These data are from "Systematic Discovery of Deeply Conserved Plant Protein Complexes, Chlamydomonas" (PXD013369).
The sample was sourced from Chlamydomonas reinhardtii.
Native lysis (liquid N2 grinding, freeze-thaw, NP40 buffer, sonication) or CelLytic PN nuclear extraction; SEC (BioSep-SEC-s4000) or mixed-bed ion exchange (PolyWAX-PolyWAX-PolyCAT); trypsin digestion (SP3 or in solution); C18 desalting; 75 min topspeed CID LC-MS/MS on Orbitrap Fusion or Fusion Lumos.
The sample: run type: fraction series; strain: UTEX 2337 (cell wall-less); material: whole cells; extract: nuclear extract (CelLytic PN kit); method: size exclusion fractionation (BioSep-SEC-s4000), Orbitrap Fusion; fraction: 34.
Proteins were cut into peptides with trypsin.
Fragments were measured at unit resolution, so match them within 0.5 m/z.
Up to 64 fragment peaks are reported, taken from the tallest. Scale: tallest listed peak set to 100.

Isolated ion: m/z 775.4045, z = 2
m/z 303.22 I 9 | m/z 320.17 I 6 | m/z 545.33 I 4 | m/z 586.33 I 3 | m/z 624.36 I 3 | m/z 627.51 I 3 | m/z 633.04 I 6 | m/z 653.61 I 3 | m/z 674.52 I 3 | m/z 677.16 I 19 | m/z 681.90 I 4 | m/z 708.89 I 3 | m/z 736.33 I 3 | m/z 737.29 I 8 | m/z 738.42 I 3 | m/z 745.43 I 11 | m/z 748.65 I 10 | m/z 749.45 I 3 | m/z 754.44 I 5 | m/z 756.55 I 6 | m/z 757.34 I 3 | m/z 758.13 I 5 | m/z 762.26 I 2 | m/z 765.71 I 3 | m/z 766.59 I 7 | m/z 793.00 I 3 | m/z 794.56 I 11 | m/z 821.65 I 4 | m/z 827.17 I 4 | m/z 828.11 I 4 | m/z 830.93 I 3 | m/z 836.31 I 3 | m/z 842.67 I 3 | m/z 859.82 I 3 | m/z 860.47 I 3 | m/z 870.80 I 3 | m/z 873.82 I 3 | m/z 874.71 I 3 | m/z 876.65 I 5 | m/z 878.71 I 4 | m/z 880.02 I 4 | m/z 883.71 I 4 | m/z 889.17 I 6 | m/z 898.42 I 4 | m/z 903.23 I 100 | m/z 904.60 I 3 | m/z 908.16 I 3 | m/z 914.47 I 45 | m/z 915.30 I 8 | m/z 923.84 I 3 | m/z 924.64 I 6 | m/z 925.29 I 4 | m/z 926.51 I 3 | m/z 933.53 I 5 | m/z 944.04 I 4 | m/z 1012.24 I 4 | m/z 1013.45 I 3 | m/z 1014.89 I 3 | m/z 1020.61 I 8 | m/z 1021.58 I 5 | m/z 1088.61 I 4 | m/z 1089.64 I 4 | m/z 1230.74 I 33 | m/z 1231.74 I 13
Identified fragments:
y6 624.36
y8 794.56
y10 1020.61
y12 1230.74
b2 320.17
b5 627.51
b6 756.55
b2-NH3 303.22
y10 isotope 1021.58
y12 isotope 1231.74
Best hit: YRPLPEAVYGAASR
Confidence in the match: confident, 99%
Close rivals: none
Mods: none | Molecular formula: C70H108N20O20 | Mass error: -6.7 ppm | Share of listed intensity explained: 20% | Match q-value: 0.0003 | Protein match: tRNA-dihydrouridine(47) synthase [NAD(P)(+)] (CHLRE_10g423400v5, A0A2K3D9C3) | Protein's organism: Chlamydomonas reinhardtii | Residues the ladder does not order: Y1-R2, P3-L4, A7-V8, Y9-R14